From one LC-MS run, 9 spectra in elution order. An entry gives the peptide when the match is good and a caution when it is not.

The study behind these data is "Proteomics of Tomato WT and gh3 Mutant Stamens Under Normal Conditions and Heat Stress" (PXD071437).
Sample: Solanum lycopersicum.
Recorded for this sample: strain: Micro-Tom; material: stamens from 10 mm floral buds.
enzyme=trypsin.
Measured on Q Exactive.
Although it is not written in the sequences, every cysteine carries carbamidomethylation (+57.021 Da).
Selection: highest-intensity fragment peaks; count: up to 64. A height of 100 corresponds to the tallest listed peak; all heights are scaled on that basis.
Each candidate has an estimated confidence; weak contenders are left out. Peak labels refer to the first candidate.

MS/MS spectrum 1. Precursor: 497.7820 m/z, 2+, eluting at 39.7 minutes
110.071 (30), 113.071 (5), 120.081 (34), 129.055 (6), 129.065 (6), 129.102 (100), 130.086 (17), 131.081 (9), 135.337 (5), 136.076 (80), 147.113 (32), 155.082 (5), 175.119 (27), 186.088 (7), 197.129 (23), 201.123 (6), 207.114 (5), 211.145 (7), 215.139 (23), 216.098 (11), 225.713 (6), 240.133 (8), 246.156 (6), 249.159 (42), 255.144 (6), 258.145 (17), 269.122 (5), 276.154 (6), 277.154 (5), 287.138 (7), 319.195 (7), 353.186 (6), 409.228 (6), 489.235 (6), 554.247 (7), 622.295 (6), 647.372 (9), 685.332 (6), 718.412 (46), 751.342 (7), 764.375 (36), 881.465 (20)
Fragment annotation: none
Peptide: no reliable match

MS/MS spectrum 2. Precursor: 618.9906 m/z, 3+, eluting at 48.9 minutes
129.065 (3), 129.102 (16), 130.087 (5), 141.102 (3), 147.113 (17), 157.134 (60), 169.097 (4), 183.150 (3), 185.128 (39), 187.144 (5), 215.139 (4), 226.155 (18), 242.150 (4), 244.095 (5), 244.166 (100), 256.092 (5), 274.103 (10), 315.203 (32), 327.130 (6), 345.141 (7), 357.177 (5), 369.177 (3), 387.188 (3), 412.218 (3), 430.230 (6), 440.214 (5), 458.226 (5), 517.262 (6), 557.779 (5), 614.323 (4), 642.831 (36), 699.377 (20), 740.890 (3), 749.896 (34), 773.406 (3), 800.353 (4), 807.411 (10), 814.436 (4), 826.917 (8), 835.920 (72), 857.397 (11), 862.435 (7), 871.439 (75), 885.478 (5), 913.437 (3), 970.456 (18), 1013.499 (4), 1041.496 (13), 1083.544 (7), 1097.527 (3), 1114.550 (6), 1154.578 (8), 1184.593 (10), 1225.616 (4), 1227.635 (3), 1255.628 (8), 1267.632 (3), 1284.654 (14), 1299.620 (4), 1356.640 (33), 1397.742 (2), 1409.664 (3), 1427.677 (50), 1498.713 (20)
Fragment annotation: none
Peptide: no confident match

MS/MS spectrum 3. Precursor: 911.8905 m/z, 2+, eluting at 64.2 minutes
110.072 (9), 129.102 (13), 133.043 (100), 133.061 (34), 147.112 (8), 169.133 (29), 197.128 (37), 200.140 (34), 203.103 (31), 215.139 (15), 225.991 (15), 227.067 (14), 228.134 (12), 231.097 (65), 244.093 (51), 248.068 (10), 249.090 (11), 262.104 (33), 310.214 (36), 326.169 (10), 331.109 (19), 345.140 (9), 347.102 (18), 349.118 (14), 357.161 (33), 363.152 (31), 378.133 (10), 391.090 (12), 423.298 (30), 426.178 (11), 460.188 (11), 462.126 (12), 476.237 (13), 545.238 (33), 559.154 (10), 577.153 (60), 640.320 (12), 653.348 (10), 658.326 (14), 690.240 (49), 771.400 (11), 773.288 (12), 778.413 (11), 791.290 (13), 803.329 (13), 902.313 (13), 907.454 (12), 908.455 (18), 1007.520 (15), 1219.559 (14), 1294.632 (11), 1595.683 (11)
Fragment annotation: 133.04: Imm-C(cam); 133.06: y1; 244.09: y2-H2O; 262.10: y2; 310.21: int PVL; 331.11: b3-H2O; 345.14: y3-H2O; 347.10: int CGE; 349.12: b3; 357.16: int CPV; 363.15: y3; 391.09: int DDC; 423.30: int PVLI; 460.19: int CGEI; 462.13: int DCGE; 476.24: y4; 545.24: b5; 640.32: b6-H2O; 653.35: int PVLIDD; 658.33: b6; 771.40: b7
Peptide: TSCPVLIDDCGEITEN, good, 90%
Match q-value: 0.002; Species: Solanum lycopersicum

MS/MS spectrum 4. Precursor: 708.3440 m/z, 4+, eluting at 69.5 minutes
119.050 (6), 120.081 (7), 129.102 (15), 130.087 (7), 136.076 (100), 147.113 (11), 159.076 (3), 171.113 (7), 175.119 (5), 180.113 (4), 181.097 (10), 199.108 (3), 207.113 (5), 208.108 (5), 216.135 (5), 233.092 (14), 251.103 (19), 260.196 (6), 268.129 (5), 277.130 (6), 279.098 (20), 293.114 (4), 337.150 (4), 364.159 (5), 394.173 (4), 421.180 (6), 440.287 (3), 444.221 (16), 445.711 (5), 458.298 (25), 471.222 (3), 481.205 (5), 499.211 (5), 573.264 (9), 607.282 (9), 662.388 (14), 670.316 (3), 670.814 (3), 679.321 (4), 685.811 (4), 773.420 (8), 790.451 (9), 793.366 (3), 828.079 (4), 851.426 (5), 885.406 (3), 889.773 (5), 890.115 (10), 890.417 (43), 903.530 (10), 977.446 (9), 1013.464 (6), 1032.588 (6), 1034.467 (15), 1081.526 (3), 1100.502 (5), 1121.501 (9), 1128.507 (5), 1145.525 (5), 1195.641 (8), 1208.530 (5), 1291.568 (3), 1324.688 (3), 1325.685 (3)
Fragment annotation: none
Peptide: no peptide assigned

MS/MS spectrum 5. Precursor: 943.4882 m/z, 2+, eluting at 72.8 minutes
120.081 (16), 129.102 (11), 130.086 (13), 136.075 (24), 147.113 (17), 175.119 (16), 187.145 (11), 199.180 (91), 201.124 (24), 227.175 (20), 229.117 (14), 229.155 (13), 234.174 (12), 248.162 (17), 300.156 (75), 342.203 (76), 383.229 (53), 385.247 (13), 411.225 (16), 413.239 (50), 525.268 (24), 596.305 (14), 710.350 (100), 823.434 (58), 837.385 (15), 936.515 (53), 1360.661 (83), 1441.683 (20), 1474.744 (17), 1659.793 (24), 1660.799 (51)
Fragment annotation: none
Peptide: no peptide assigned

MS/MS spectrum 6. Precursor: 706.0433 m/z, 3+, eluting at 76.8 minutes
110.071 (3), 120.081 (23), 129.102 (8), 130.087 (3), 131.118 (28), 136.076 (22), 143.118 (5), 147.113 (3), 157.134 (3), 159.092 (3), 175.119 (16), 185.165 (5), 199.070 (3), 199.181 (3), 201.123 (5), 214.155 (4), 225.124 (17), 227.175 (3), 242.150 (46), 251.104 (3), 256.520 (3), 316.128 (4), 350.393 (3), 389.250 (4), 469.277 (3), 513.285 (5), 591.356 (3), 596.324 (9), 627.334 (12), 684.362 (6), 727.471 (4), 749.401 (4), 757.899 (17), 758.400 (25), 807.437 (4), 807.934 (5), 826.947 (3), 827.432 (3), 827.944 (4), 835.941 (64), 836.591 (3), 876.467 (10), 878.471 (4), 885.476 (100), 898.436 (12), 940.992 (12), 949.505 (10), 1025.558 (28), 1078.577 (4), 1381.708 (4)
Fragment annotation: none
Peptide: no confident match

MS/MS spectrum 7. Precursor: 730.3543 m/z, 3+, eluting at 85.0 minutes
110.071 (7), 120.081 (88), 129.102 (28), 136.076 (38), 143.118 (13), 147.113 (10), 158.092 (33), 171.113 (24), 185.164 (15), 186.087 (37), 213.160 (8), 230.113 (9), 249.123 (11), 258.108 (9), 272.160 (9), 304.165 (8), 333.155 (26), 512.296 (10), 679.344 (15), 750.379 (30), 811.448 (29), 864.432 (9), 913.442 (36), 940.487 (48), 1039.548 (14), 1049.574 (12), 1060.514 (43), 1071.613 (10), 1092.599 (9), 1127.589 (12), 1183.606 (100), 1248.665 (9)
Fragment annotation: none
Peptide: not identified

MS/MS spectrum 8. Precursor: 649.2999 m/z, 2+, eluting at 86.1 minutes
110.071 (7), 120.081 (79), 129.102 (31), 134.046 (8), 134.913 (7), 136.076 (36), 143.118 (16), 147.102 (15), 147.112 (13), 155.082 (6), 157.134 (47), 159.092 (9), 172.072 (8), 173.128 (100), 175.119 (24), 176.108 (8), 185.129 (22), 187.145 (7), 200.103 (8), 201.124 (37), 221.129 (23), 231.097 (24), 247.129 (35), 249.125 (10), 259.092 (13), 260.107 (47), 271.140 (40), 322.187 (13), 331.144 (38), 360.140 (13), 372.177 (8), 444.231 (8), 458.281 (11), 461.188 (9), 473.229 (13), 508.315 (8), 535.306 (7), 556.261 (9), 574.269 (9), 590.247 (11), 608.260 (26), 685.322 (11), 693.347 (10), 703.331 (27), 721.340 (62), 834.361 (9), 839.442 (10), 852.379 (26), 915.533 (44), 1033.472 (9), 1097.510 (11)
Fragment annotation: 120.08: Imm-F; 134.05: y1; 221.13: a2; 247.13: y2; 249.13: b2; 331.14: int MQA; 360.14: int TEE; 372.18: int EEI; 444.23: int IMQA; 461.19: int TTEE; 473.23: int TEEI; 590.25: b5-H2O; 608.26: b5; 693.35: a6; 703.33: b6-H2O; 721.34: b6; 834.36: b7-H2O; 852.38: b7; 1033.47: b9-H2O
Peptide: FTTEEIMQAID, good, 85%
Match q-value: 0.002; Species: Solanum lycopersicum

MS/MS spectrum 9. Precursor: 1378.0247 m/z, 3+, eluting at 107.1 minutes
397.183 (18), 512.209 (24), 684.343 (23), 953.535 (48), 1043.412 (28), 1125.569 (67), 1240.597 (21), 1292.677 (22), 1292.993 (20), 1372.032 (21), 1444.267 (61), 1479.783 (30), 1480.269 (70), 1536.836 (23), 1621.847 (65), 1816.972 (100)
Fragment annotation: none
Peptide: none found